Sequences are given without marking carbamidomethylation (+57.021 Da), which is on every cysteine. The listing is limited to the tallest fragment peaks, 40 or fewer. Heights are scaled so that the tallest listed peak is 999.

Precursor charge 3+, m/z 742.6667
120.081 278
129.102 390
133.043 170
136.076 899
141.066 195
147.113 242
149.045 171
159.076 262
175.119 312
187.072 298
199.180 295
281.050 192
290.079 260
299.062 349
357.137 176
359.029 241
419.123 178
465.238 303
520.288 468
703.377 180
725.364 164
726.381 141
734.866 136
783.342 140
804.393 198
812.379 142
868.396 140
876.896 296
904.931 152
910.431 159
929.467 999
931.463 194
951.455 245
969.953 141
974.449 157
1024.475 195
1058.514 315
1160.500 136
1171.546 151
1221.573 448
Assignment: ADTSVECEIYEPEAAEREK (prob. 0.99)
Mods: only the fixed ones; Chemical formula: C92H144N24O38S; Calculated mass: 2224.9794 Da; Error: -0.5 ppm; Share of listed intensity explained: 54%; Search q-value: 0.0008; Protein's organism: Dicentrarchus labrax; Cleavage: one end was not made by the enzyme; Order not fixed by the main ion series: A1-D2, S4-V5, C7-I9, P12-E13, A14-E18
Labelled peaks:
  129.102 y1-H2O
  133.043 immonium C(cam)
  136.076 immonium Y
  147.113 y1
  159.076 a2
  187.072 b2
  290.079 EC internal
  357.137 b4-H2O
  419.123 ECE internal
  465.238 y8++
  703.377 y6
  812.379 y13++
  876.896 y14++
  929.467 y8
  969.953 y16++
  1058.514 y9
  1221.573 y10

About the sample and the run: The sample under study is from Dicentrarchus labrax. Conditions of this sample: material: blood serum. Cleavage enzyme: trypsin. Instrument for these spectra: Orbitrap Exploris 480.